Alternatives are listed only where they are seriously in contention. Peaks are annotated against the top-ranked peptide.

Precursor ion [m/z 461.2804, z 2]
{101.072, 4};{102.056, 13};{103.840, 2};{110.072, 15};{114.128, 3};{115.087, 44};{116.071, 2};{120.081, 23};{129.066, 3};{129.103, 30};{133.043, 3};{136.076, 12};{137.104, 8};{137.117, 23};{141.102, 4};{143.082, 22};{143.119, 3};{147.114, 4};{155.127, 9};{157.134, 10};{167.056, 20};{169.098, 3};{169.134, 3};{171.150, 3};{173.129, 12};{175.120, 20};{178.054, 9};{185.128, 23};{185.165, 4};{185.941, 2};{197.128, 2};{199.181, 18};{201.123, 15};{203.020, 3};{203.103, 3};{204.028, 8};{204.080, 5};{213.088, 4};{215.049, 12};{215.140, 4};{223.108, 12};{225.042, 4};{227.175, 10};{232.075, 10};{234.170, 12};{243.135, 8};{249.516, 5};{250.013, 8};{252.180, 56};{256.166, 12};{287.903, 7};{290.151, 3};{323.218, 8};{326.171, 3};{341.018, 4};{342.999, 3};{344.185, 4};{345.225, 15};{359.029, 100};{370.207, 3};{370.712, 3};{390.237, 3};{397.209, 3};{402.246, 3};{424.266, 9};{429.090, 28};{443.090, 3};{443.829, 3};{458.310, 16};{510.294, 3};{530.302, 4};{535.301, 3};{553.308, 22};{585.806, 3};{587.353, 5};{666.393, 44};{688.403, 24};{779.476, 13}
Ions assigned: y1 +K(+8.01) = 155.127 | y2 +P = 252.180 | y3 +A = 323.218 | y4 +T = 424.266 | y5 +E = 553.308 | y6 +L = 666.393 | y7 +I = 779.476 | b2 +AA = 143.082 | b3 +I = 256.166 | y1-H2O = 137.117 | y2-H2O = 234.170 | y5-H2O = 535.301 | a2 = 115.087 | internal-LET-H2O = 326.171 | internal-LET = 344.185 | Imm-E = 102.056
Interpretation: AAILETAPK(+8.01)
Probability correct: 0.99
Modifications: a heavy SILAC label on K9
Explained intensity: 34%
Measured neutral mass: 920.546 Da
Residues the ladder does not order: none

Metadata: Proteins were digested with trypsin. Note that the data were acquired on Q Exactive with HCD fragmentation.